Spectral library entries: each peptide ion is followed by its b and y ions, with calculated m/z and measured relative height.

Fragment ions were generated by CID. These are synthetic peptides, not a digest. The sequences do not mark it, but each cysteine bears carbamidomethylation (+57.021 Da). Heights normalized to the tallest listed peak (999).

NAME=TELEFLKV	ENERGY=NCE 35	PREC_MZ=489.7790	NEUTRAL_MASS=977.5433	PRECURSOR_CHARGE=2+
 Product m/z    Intensity   annotation
    877.5029           20           y7
    861.4716          220           b7
    748.4603          999           y6
    733.3767          370           b6
    635.3763          240           y5
    620.2926           50           b5
    506.3337          250           y4
    473.2242          190           b4
    439.2551           30         y7^2
    431.2395          280         b7^2
    374.7338           40         y6^2
    359.2653          110           y3
    344.1816          100           b3
    246.1812          290           y2
    231.0975          490           b2

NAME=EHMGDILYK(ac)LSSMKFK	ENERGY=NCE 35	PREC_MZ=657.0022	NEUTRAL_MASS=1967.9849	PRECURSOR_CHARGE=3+
 Product m/z    Intensity   annotation
   1173.6337           20           y9
   1010.5703           40           y8
    959.4291           60           b8
    911.9470           40        b15^2
    851.9490          999        y14^2
    840.4648          100           y7
    796.3658           20           b7
    786.4287          569        y13^2
    757.9180           50        y12^2
    727.3807          130           y6
    700.4045           80        y11^2
    683.2817           10           b6
    665.3290           40        b11^2
    643.8625           40        y10^2
    640.3487           70           y5
    621.8130           30        b10^2
    587.3204           50         y9^2
    570.1977           10           b5
    553.3167           50           y4
    505.7888           30         y8^2
    422.2762           20           y3
    420.7360           10         y7^2
    398.1493           30           b3
    364.1940           10         y6^2
    294.1812           20           y2
    267.1088           30           b2

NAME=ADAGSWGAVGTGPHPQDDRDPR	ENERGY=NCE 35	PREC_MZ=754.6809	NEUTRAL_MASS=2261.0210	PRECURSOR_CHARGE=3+
 Product m/z    Intensity   annotation
   1038.4857           20        y20^2
   1002.9672           10        y19^2
    995.9355          999        b20^2
    974.4564           20        y18^2
    930.9404           50        y17^2
    837.9008           80        y16^2
    815.3682           10           b9
    809.3900           10        y15^2
    773.8715           20        y14^2
    745.3445           40        b16^2
    724.3373           50        y13^2
    645.2627           10           b7
    272.1717          130           y2

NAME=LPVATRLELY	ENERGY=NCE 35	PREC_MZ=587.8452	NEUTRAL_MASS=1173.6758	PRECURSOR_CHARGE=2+
 Product m/z    Intensity   annotation
   1061.5990           50           y9
    993.6091          240           b9
    964.5462          300           y8
    880.5251          440           b8
    865.4778          360           y7
    794.4407          190           y6
    751.4825          100           b7
    693.3930           60           y5
    638.3984           90           b6
    537.2919           30           y4
    531.3031          999         y9^2
    497.3082          579         b9^2
    482.2973           20           b5
    440.7662          380         b8^2
    381.2496           60           b4
    310.2125           80           b3
    295.1652          200           y2
    211.1441           90           b2
    182.0812           80           y1

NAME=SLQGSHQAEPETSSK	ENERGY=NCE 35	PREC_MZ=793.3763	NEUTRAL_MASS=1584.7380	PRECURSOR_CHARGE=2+
 Product m/z    Intensity   annotation
   1439.6398           20          b14
   1352.6077           40          b13
   1265.5757           60          b12
   1257.5706          190          y12
   1200.5491           70          y11
   1164.5280          180          b11
   1113.5171          190          y10
    976.4582          190           y9
    938.4326          879           b9
    848.3996          340           y8
    809.3900          130           b8
    777.3625          160           y7
    749.8602           50        y14^2
    738.3529          230           b7
    720.3235           50        b14^2
    693.3182           80        y13^2
    676.8075           30        b13^2
    648.3199          999           y6
    629.2889          120        y12^2
    610.2944          130           b6
    600.7782           30        y11^2
    582.7676           50        b11^2
    557.2622           70        y10^2
    551.2672           20           y5
    422.2245          160           y4
    386.2034           20           b4
    369.6801           10         b7^2
    329.1819           20           b3
    321.1768           70           y3
    234.1448           20           y2

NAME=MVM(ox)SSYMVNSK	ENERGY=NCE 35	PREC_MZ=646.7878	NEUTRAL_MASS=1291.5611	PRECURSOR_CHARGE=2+
 Product m/z    Intensity   annotation
   1146.4628          133          b10
   1062.4595           93           y9
   1059.4308           53           b9
    945.3879          173           b8
    915.4241          999           y8
    846.3195           93           b7
    828.3920          333           y7
    741.3600          226           y6
    715.2789           67           b6
    581.2676           67        y10^2
    578.2966          213           y5
    552.2156           27           b5
    531.7333          266         y9^2
    465.1836           80           b4
    458.2157           13         y8^2
    447.2562          213           y4
    378.1516          440           b3
    348.1878          280           y3
    234.1448           67           y2
    231.1162           53           b2

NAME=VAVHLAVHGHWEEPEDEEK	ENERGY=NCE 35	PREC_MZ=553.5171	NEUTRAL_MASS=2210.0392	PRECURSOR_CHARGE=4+
 Product m/z    Intensity   annotation
   1021.5690           20          b10
   1004.4055           20           y8
    971.4399           30        y16^2
    968.4528           40        b17^2
    903.9315           60        b16^2
    902.9105           80        y15^2
    875.3629           80           y7
    846.3685          110        y14^2
    827.4886           20           b8
    810.8499           30        y13^2
    761.3157           40        y12^2
    746.3203          490           y6
    733.3704          619        b13^2
    704.6642          490        y18^3
    692.7862           60        y11^2
    690.4297           70           b7
    688.9852           30        b18^3
    680.9852          919        y17^3
    668.8491          230        b12^2
    664.2755           60        y10^2
    649.2675          150           y5
    647.9624          599        y16^3
    645.9710          150        b17^3
    604.3278           80        b11^2
    602.2761          180        y15^3
    595.7460           20         y9^2
    591.3613           50           b6
    564.5814           40        y14^3
    540.9023           80        y13^3
    521.6003          230        b14^3
    520.3242          210           b5
    511.2881          659        b10^2
    507.8795          290        y12^3
    489.2494          999        b13^3
    462.1932           50        y11^3
    446.2352          330        b12^3
    443.1861           30        y10^3
    438.1851           30         y7^2
    414.2480           60         b8^2
    407.2401           50           b4
    405.1980           90           y3
    373.6638          539         y6^2
    325.1374           10         y5^2
    296.1843           30         b6^2
    276.1554          170           y2
    270.1812           30           b3
    260.6161           20         y4^2
    171.1128           50           b2

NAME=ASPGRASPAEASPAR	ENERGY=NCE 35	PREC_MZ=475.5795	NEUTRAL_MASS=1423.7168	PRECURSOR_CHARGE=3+
 Product m/z    Intensity   annotation
    633.8311          999        y13^2
    630.3206           79           y6
    627.3209           53           b7
    541.7649           79        b12^2
    501.2780          131           y5
    498.2489          105        b11^2
    469.2518          368           b5
    462.7303          131        b10^2
    443.2249           53         y9^2
    430.2408          158           y4
    399.7089          105         y8^2
    398.2090           79         b9^2
    343.2088          105           y3
    159.0764           53           b2

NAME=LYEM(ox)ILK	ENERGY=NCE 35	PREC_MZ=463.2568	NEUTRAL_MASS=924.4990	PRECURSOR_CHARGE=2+
 Product m/z    Intensity   annotation
    812.4222          180           y6
    779.4008          110           b6
    666.3167           50           b5
    649.3589          999           y5
    553.2327           10           b4
    520.3163           70           y4
    406.1973           50           b3
    373.2809           20           y3
    277.1547          230           b2
    260.1969           40           y2
    147.1128           50           y1

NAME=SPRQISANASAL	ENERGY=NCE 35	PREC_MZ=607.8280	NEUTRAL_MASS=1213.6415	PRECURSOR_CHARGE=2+
 Product m/z    Intensity   annotation
   1083.5542           35          b11
   1012.5170          139          b10
    925.4850          267           b9
    854.4479          116           b8
    746.4043           12           y8
    740.4050          139           b7
    669.3679           81           b6
    633.3203           81           y7
    582.3358          256           b5
    546.2882           46           y6
    542.2807          999        b11^2
    515.7856           58        y10^2
    506.7621          267        b10^2
    475.2511           70           y5
    469.2518           23           b4
    463.2462          128         b9^2
    361.2082           35           y4
    341.1932           23           b3
    290.1711           58           y3
    203.1390           58           y2

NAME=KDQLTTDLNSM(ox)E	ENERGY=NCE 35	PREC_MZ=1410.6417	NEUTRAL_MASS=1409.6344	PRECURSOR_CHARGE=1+
 Product m/z    Intensity   annotation
   1282.5468           50          y11
   1263.5885          330          b11
   1167.5198          140          y10
   1116.5531          340          b10
   1039.4612           70           y9
   1029.5211          549           b9
    926.3771          140           y8
    915.4782          559           b8
    825.3295           60           y7
    802.3941          999           b7
    724.2818           40           y6
    687.3672          130           b6
    609.2549           30           y5
    586.3195           70           b5
    496.1708           40           y4
    485.2718           40           b4

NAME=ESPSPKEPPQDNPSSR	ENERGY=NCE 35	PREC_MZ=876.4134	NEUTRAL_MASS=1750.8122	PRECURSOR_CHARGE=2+
 Product m/z    Intensity   annotation
   1438.6921           10          y13
   1351.6600           40          y12
   1306.5909           10          b12
   1254.6073           10          y11
   1192.5481          120          b11
   1126.5123          130          y10
    997.4697          999           y9
    900.4170           20           y8
    852.4098           10           b8
    811.8921          210        y15^2
    803.3642           40           y7
    768.3761          170        y14^2
    755.3570          100           b7
    719.8497          170        y13^2
    676.3337          180        y12^2
    675.3057           10           y6
    626.3144           10           b6
    560.2787          280           y5
    539.2642           30        b10^2
    499.2385           20         y9^2
    446.2358           50           y4

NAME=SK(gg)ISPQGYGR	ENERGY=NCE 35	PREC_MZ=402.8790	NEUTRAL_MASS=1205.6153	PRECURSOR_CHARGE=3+
 Product m/z    Intensity   annotation
    755.4046           10           b6
    677.3365           40           y6
    627.3461           20           b5
    580.2838           40           y5
    530.2933          290           b4
    488.2484           50         b8^2
    452.2252          999           y4
    443.2613          160           b3
    439.2299          529         y8^2
    395.2037          130           y3
    382.6879          300         y7^2
    378.2060          859         b6^2
    339.1719          609         y6^2
    330.1772          490           b2
    314.1767           80         b5^2
    290.6455           10         y5^2
    265.6503           40         b4^2
    232.1404           70           y2
    226.6162          110         y4^2
    198.1055           20         y3^2

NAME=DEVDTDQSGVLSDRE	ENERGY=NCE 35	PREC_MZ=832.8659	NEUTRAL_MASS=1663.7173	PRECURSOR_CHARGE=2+
 Product m/z    Intensity   annotation
   1420.6550           20          y13
   1361.5703           40          b13
   1321.5867          330          y12
   1246.5433          100          b12
   1206.5597          200          y11
   1159.5114          450          b11
   1105.5120          250          y10
   1046.4272          490          b10
    990.4850          200           y9
    947.3589           60           b9
    890.3374          170           b8
    862.4265          390           y8
    803.3054          150           b7
    775.3945          420           y7
    759.3394          190        b14^2
    718.3730          100           y6
    710.8312          330        y13^2
    675.2468           90           b6
    661.2969           40        y12^2
    619.3046          999           y5
    603.7835           10        y11^2
    560.2198          100           b5
    553.2596           10        y10^2
    506.2205          819           y4
    459.1722           60           b4
    419.1885          140           y3
    344.1452           70           b3
    304.1616           90           y2
    245.0768           60           b2